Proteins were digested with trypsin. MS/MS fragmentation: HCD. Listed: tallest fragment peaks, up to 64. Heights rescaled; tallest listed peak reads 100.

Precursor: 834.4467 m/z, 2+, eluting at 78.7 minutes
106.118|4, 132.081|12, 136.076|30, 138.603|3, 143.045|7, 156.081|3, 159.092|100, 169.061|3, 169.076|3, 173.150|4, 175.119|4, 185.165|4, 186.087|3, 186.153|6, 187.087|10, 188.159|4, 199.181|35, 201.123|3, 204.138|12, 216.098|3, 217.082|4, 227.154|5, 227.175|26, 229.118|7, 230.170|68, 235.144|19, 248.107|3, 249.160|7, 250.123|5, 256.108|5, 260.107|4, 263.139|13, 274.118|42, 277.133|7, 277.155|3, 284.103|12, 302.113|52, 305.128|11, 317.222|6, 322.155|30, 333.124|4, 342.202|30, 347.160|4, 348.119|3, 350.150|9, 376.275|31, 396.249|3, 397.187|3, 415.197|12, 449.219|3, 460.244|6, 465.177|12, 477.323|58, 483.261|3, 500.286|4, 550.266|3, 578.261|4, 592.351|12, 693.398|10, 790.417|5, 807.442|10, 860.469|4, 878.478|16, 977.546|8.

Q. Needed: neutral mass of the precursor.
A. M = (m/z − 1.00728) × 2 = 1666.879 Da.

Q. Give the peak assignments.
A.
* 376.275 = y1 +K[+229.1629]
* 477.323 = y2 +T
* 592.351 = y3 +D
* 693.398 = y4 +T
* 807.442 = y5 +N
* 878.478 = y6 +A
* 977.546 = y7 +V
* 227.175 = b2 +IL
* 342.202 = b3 +D
* 790.417 = b6 +WYV
* 860.469 = y6-H2O
* 199.181 = a2
* 186.087 = AN internal
* 201.123 = LD-CO internal
* 216.098 = NT internal
* 217.082 = TD internal
* 229.118 = LD internal
* 235.144 = YV-CO internal
* 263.139 = YV internal
* 274.118 = DW-CO internal
* 302.113 = DW internal
* 322.155 = WY-CO internal
* 350.150 = WY internal
* 415.197 = LDW internal
* 449.219 = WYV internal
* 465.177 = DWY internal
* 578.261 = LDWY internal
* 136.076 = imm. Y
* 159.092 = imm. W
* 230.170 = tag ion

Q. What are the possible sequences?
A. ILDWYVANTDTK[+229.1629] (near certain, 99%)

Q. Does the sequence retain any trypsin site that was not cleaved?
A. Missed cleavages: none.

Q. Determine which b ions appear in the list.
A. b2, b3 and b6.